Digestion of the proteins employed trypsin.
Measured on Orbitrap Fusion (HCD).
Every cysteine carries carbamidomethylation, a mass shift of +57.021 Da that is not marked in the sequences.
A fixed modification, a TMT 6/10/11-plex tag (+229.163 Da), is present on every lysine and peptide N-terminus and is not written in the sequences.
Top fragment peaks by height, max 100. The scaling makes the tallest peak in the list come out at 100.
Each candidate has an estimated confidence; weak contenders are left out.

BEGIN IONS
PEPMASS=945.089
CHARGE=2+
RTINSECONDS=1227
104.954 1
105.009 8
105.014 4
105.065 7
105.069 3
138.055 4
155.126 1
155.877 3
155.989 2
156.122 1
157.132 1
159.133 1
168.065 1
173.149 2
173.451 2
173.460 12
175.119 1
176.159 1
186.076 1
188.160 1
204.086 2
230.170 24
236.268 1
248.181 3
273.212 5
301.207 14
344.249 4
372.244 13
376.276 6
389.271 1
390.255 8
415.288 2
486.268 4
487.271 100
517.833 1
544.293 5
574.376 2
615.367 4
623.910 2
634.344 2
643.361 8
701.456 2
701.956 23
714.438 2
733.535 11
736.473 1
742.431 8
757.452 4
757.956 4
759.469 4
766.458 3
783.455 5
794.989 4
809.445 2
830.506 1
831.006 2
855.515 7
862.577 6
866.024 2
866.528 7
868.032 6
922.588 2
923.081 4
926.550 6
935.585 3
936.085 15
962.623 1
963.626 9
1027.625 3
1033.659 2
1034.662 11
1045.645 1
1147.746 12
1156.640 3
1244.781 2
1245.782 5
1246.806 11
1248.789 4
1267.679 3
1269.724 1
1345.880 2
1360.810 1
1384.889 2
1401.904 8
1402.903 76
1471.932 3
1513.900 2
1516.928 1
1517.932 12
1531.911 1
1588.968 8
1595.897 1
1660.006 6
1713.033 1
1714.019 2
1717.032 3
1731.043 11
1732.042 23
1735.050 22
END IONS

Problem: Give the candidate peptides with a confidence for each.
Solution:
- AAN[+0.9840]GVVLATEKK 99%

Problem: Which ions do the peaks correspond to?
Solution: 487.271 (b3); 1402.903 (y9); 230.170 (whole tag); 701.956 (y9++); 936.085 (precursor-H2O++); 301.207 (b1); 372.244 (b2); 1517.932 (y10); 1147.746 (y6); 1246.806 (y7); 733.535 (y2); 1034.662 (y5); 963.626 (y4); 742.431 (b6); 643.361 (b5); 1588.968 (y11); 855.515 (b7); 376.276 (y1); 862.577 (y3); 926.550 (b8); 544.293 (b4); 273.212 (a1); 759.469 (y10++); 615.367 (a5); 794.989 (y11++); 757.956 (b11++ 13C); 757.452 (b11++); 344.249 (a2); 1156.640 (b10); 1384.889 (y9-H2O); 1513.900 (b11); 623.910 (y7++); 1345.880 (y8); 574.376 (y6++); 714.438 (a6)

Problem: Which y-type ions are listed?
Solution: y1, y2, y3, y4, y5, y6, y7, y8, y9, y10 and y11.